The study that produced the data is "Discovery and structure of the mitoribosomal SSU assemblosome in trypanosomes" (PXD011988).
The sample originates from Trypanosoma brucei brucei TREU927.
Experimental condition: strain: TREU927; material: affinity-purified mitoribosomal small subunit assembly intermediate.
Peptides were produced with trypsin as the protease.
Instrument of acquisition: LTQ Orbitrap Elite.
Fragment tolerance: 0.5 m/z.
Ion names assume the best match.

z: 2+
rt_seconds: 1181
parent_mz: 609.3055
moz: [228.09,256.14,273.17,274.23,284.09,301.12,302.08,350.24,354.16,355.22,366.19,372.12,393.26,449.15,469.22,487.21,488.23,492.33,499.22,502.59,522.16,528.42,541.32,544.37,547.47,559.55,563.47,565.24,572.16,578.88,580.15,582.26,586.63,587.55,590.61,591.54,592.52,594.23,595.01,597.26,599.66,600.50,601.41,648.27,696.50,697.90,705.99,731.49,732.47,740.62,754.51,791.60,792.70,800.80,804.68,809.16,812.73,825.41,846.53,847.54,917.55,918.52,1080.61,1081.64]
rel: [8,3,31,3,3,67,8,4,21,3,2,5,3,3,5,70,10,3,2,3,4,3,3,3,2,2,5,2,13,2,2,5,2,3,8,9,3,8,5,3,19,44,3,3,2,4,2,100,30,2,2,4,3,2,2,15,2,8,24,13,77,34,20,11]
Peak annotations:
ion	m/z
y3+	393.26
y4+	492.33
y5+	563.47
y7+	731.49
y8+	846.53
y9+	917.55
y10+	1080.61
b2+	301.12
b4+	487.21
b8+	825.41
b3-H2O+	354.16
b4-H2O+	469.22
a2+	273.17
p-H2O++	600.50
b4+ M+1	488.23
y7+ M+1	732.47
y8+ M+1	847.54
y9+ M+1	918.52
y10+ M+1	1081.64
Putative peptide: HYADPAAVAFR
Assignment confidence: secure
Elemental formula: C56H80N16O15; Precursor error: -2.0 ppm; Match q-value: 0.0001; Organism: Trypanosoma brucei; Order taken from the database: P5-A6, A9-R11